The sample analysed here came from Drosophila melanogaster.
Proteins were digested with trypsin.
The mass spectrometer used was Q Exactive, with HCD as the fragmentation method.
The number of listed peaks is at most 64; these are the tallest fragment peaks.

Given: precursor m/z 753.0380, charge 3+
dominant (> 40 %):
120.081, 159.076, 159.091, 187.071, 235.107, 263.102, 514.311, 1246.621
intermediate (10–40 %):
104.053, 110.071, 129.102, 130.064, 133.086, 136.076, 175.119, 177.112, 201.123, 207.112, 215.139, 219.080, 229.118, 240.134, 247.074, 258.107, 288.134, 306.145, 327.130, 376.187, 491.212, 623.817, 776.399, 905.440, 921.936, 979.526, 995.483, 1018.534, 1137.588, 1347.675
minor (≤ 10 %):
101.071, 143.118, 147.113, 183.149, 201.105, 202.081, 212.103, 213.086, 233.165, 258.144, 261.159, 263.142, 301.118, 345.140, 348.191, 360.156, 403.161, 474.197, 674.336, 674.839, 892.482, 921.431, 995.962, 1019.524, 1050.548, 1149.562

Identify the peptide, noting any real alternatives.
DAASFASFLTPMLEFDPNKR - 99%

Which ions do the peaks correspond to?
- y1, 175.119
- y4, 514.311
- y6, 776.399
- y7, 905.440
- y8, 1018.534
- y9, 1149.562
- y10, 1246.621
- y10++, 623.817
- y11, 1347.675
- y11++, 674.336
- b2, 187.071
- b3, 258.107
- b4, 345.140
- b4-H2O, 327.130
- b5-H2O, 474.197
- a2, 159.076
- int SF-CO, 207.112
- int PN, 212.103
- int DP, 213.086
- int LT, 215.139
- int FL-CO, 233.165
- int SF, 235.107
- int FL, 261.159
- int FD, 263.102
- int ASF-H2O, 288.134
- int ASF, 306.145
- int SFL, 348.191
- int FDP, 360.156
- imm M, 104.053
- imm F, 120.081
- y11++ isotope, 674.839

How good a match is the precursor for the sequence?
We calculate m/z 753.0368, so the error is +1.6 ppm.

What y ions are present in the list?
y1, y4, y6, y7, y8, y9, y10 and y11.

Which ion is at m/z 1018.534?
That's y8 at m/z 1018.534, in other words the last 8 residues (LEFDPNKR), charge 1+.